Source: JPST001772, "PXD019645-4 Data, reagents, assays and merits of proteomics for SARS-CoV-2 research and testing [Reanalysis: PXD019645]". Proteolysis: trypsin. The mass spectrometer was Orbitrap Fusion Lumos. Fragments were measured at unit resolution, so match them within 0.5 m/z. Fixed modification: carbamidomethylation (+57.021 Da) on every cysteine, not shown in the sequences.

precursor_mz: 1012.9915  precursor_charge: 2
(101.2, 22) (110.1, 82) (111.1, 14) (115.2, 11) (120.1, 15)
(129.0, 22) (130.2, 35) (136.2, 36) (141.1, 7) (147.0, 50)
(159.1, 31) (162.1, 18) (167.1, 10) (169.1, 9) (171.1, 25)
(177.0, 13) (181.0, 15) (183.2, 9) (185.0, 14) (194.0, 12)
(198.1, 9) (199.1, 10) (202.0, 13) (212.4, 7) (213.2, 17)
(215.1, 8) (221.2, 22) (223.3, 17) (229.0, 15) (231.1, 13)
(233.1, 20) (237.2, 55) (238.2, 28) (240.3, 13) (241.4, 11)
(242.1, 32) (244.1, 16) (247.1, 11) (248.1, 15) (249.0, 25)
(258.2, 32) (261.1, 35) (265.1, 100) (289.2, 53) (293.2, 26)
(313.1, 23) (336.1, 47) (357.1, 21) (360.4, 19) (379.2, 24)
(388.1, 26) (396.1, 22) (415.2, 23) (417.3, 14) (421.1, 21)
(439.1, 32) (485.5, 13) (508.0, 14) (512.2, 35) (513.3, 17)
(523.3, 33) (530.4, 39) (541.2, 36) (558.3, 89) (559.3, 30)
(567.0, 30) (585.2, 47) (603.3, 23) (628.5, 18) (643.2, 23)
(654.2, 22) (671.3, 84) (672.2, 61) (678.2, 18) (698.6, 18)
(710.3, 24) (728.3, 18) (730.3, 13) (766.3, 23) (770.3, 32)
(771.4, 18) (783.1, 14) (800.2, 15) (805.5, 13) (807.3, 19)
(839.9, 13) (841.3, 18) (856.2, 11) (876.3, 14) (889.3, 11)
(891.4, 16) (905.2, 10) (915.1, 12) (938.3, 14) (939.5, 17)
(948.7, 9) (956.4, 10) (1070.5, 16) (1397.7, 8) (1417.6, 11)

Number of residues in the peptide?
Residues: 16.

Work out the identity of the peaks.
147.0: y(1) +K | 439.1: y(3) +YE | 770.3: y(6) +VTM | 293.2: b(2) +EY | 421.1: b(3) +Q | 558.3: b(4) +H | 728.3: b(6) +IG | 841.3: b(7) +L | 956.4: b(8) +D | 129.0: y(1)-18 | 541.2: b(4)-17 | 710.3: b(6)-18 | 938.3: b(8)-18 | 265.1: a(2) | 643.2: a(5) | 654.2: b(5)-17 or y(5)-17 | 671.3: y(5) or b(5) | 110.1: H immonium | 136.2: Y immonium | 159.1: W immonium | 559.3: b(4) isotope | 771.4: y(6) isotope

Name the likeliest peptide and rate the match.
EYQHIGLDWLVTMYEK
Certainty: 99%